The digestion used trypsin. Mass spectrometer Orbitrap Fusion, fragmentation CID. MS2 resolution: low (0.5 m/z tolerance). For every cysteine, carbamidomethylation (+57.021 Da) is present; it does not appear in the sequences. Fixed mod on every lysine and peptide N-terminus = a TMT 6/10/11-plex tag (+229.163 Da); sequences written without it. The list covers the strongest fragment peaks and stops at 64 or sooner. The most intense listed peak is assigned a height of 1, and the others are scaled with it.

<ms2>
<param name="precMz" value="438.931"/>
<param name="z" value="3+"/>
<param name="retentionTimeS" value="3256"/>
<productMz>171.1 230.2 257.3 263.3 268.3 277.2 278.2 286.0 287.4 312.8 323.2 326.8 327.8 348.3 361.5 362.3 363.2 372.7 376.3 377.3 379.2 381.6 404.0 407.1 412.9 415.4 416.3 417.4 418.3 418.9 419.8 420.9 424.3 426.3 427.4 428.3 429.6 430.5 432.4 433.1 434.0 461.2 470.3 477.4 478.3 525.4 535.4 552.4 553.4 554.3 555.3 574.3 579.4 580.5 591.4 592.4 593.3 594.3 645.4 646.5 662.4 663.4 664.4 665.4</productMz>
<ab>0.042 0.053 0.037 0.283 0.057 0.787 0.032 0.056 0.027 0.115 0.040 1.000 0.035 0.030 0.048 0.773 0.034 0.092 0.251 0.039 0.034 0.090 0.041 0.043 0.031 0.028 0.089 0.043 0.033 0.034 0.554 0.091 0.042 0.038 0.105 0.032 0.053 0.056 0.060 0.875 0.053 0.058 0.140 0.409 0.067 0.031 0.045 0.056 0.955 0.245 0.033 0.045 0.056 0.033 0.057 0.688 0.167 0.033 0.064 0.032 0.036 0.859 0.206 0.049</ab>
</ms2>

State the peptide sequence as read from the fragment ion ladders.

The precursor appears at m/z 438.931 with charge 3+; its neutral mass is 1313.771 Da.

Here is the y series, read from the C-terminus and starting from water plus a proton (19.018):
y1 376.3: +357.3 = K(+229.16)
y2 477.4: +101.1 = T
y3 592.4: +115.0 = D
y4 663.4: +71.0 = A
Intact peptide (MH+) less the final y ion: 651.4 = an unread stretch

b ladder from the N-terminus, baseline proton = 1.007:
b? 416.3: +415.3 = a gap that may be W, or A + D, or E + G, or S + V, after taking off the terminal +229.16 (this step gives no order)
b? 553.4: +137.1 = H

From b 553.4, y 663.4 and the neutral mass: 99.0 = V

The steps fix <415.3>HVADTK, where a mass stands for residues that they leave open.

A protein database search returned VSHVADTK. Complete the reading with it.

415.3 Da is [TMT6plex]-VS, whose residues add up to 415.263.
The peptide's calculated mass is 1313.771 Da.

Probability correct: 99%
Peak assignments: 326.8 b4 2+, 553.4 b3, 433.1 precursor-H2O 3+, 663.4 y4, 277.2 b3 2+, 362.3 b5 2+, 592.4 y3, 419.8 b6 2+, 477.4 y2, 376.3 y1, 554.3 b3 isotope, 664.4 y4 isotope, 593.3 y3 isotope, 470.3 b7 2+, 372.7 y5-H2O 2+, 381.6 y5 2+, 416.3 b2, 478.3 y2 isotope, 574.3 y3-H2O, 377.3 y1 isotope, 525.4 a3